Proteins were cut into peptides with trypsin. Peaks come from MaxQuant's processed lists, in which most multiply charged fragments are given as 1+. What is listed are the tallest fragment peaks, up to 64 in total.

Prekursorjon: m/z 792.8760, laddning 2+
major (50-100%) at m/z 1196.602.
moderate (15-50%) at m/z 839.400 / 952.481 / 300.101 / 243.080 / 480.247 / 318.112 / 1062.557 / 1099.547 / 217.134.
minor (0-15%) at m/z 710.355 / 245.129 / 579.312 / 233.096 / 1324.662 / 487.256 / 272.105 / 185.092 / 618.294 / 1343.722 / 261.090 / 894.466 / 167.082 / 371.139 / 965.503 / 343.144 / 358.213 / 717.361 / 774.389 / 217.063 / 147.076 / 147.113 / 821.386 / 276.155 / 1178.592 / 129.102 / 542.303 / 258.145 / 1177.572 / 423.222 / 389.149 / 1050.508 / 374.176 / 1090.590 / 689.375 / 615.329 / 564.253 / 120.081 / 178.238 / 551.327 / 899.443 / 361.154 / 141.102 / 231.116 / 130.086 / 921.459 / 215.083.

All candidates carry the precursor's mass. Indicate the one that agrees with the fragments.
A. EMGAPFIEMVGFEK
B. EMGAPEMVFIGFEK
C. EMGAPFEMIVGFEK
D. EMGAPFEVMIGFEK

Candidate A: EMGAPFIEMVGFEK.

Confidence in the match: 99%
Peaks accounted for: 120.08 -> Imm-F | 129.10 -> y_1-H2O | 130.09 -> y_1-NH3 | 147.11 -> y_1 | 217.13 -> int. PF-CO | 231.12 -> int. MV | 233.10 -> a_2 | 243.08 -> b_2-H2O | 245.13 -> int. PF | 258.15 -> y_2-H2O | 261.09 -> b_2 | 276.16 -> y_2 | 300.10 -> b_3-H2O | 318.11 -> b_3 | 358.21 -> int. PFI | 361.15 -> a_4 | 371.14 -> b_4-H2O | 374.18 -> int. IEM | 389.15 -> b_4 | 423.22 -> y_3 | 480.25 -> y_4 | 487.26 -> int. PFIE | 579.31 -> y_5 | 618.29 -> int. PFIEM | 710.36 -> y_6 | 717.36 -> int. PFIEMV | 821.39 -> y_7-H2O | 839.40 -> y_7 | 952.48 -> y_8 | 1099.55 -> y_9 | 1178.59 -> y_10-H2O | 1196.60 -> y_10 | 1324.66 -> y_12